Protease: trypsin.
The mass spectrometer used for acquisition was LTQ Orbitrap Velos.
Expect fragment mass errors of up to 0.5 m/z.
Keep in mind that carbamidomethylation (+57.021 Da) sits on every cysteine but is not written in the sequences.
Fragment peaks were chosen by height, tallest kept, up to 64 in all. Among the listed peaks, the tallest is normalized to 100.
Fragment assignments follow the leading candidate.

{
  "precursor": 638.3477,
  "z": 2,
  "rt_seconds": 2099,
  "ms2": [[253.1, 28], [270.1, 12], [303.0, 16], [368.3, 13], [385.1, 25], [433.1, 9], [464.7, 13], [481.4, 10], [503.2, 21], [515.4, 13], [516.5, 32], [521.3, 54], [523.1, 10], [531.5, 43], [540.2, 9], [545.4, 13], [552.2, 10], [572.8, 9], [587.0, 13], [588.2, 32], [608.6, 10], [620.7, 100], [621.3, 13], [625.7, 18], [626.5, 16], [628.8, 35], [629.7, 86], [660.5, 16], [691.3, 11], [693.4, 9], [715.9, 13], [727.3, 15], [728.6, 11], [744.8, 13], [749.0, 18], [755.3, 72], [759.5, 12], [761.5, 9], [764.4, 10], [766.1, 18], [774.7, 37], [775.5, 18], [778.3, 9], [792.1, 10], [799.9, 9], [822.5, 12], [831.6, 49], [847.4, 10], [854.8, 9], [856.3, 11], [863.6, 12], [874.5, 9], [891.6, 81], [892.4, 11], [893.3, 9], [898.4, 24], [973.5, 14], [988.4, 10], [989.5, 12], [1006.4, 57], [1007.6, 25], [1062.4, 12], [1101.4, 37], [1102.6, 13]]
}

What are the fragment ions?
253.1 is b2-NH3, 270.1 is b2, 303.0 is y2, 368.3 is b3-NH3, 385.1 is b3, 433.1 is y3-NH3, 503.2 is y4-H2O, 521.3 is y4, 629.7 is precursor-H2O²⁺, 755.3 is b6, 778.3 is y6, 891.6 is y7, 892.4 is y7 13C, 973.5 is b8, 988.4 is y8-H2O, 1006.4 is y8, 1007.6 is y8 13C, 1101.4 is b9, 1102.6 is b9 13C

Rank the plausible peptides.
#1 LRDLQEAFQR (99%)

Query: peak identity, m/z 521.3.
m/z 521.3 = y4; the last 4 residues (AFQR), charge 1+.